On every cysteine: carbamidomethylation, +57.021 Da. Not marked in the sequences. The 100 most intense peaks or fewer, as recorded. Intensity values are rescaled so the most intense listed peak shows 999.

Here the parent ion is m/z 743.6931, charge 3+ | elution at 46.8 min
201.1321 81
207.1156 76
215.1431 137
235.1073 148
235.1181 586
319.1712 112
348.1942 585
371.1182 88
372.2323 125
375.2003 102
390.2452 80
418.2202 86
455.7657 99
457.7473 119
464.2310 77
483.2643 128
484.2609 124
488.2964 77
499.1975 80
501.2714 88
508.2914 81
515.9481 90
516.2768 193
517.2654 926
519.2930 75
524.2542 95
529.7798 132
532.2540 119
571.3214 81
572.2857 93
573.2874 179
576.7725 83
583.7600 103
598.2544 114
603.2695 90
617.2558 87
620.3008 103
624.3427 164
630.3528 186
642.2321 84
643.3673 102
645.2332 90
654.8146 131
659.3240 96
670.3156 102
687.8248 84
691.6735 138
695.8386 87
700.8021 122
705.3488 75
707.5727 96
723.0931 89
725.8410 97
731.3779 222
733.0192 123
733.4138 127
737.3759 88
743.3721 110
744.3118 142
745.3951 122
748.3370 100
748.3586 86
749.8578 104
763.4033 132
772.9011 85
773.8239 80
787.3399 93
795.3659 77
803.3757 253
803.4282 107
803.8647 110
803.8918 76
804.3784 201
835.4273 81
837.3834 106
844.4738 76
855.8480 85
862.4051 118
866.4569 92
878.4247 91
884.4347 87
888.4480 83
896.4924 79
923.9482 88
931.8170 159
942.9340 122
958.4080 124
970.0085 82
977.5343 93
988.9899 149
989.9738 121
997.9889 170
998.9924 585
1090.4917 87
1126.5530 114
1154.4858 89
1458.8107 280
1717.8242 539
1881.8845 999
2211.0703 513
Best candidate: unknown
Observed mass: 2228.057 Da

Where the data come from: Conditions of this sample: extract: PBS wash with protease inhibitors. Enzyme: trypsin. Instrument | timsTOF Pro.